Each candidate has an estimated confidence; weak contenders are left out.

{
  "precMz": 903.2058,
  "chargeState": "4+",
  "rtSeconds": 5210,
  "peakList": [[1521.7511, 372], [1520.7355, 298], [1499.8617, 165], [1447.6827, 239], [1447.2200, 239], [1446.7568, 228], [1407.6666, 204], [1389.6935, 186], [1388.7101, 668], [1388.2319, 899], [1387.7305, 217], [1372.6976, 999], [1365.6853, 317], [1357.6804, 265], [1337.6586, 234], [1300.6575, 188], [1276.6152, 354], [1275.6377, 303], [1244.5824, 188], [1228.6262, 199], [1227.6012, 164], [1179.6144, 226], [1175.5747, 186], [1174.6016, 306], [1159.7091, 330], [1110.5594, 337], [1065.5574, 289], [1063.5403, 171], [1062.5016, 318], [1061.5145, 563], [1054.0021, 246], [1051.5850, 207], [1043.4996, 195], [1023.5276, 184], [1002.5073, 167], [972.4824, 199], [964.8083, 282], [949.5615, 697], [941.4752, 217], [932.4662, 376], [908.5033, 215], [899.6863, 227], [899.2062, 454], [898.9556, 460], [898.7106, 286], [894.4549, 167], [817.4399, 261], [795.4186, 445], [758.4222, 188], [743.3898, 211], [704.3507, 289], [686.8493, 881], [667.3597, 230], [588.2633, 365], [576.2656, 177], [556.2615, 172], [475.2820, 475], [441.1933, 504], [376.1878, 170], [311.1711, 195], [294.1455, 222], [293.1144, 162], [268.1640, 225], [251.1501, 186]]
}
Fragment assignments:
y5 576.2656
y6 704.3507
y7 817.4399
y8 932.4662
y9 1061.5145
y10 1174.6016
y11 1275.6377
y12 1372.6976
y12++ 686.8493
y13++ 743.3898
y18++ 1065.5574
y23++ 1300.6575
y25+++ 964.8083
y26+++ 1002.5073
y9-H2O 1043.4996
b3-H2O 311.1711
b4-NH3 441.1933
b5-NH3 588.2633
b17-H2O++ 972.4824
b18-H2O++ 1054.0021
b19-H2O++ 1110.5594
precursor-H2O++++ 898.7106
precursor-NH3++++ 898.9556
internal GIP 268.1640
internal YE 293.1144
internal VEF 376.1878
internal PTIED 556.2615
internal PRDLYL 758.4222
precursor-NH3++++ 13C 899.2062
Plausible peptides:
- QTVEFLYEENGGIPRDLYLPTIEDIKDEANK, 90%
Precursor mass error: +1.5 ppm | Share of listed intensity explained: 48% | Bonds covered: 13 of 30 | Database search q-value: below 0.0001 | Protein's organism: Mus musculus | Measured neutral mass: 3608.794 Da | Order not shown by the fragments: Q1-F5, Y7-E8, E9-I13, P14-Y18, D27-K31

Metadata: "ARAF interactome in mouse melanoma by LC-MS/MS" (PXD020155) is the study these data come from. Sample: Mus musculus. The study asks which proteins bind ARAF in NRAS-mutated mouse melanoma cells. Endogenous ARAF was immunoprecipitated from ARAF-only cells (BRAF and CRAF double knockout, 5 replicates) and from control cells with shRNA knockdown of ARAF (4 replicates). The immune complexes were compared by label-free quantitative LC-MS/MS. Digestion protease: trypsin. The fragmentation method was HCD, and the measurements were made on Q Exactive HF-X.